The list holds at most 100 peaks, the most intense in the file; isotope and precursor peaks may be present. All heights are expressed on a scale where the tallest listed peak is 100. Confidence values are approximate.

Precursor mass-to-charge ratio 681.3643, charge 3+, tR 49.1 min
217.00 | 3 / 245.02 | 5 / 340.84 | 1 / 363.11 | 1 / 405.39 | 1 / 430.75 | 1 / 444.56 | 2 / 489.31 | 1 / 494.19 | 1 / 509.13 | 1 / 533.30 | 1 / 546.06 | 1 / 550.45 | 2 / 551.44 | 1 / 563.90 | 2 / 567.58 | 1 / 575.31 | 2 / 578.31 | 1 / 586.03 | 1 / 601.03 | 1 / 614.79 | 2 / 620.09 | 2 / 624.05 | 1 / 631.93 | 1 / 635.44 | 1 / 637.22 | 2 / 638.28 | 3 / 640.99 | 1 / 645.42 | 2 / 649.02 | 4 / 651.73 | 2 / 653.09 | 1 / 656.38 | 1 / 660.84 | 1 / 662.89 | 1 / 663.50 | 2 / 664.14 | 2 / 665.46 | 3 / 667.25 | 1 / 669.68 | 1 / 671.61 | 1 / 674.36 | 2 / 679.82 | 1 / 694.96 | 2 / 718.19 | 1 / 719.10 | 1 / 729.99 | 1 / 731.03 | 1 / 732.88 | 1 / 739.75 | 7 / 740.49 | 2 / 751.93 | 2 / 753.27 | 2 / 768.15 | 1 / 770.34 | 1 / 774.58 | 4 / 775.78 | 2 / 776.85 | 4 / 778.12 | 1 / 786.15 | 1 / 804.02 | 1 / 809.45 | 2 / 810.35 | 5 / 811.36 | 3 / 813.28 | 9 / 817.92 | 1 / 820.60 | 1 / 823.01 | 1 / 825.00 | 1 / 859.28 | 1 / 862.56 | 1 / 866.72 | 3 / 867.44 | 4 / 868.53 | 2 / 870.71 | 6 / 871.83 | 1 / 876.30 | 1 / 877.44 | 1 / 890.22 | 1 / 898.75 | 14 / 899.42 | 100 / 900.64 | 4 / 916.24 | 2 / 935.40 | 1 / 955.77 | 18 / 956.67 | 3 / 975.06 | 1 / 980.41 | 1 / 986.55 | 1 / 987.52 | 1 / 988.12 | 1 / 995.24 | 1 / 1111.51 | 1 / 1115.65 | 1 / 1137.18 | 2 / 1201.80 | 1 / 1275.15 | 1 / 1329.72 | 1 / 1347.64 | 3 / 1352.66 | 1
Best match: MLGDFMPIYDATVVTKLK (99%)
Modified residues: none
Formula: C94H152N20O26S2
Calculated mass: 2041.0628 Da
Precursor mass error: +4.0 ppm
Intensity explained: 49%
Protein: Glutamyl-tRNA(Gln) amidotransferase subunit A (gatA, A0A2T5IMB0)
Taxon: Trichococcus patagoniensis
Precursor neutral mass: 2041.071 Da
Residues the ladder does not order: G3-D4, P7-K18
What each peak is: 217.00 = a2, 245.02 = b2, 665.46 = y12-H2O^2, 739.75 = y13^2, 813.28 = y14^2, 899.42 = y16^2, 955.77 = y17^2, 1347.64 = y12

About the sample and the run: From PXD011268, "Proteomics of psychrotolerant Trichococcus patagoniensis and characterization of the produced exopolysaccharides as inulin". Sample from Trichococcus patagoniensis. Recorded for this sample: strain: DSM 18806T; material: cells; treatment: growth at 30 °C; extract: French press lysate, in-gel tryptic digest; fraction: gel slice b. Protein cleavage by trypsin. Acquired on LTQ Orbitrap with CID. Fragment m/z values are accurate only to about 0.5.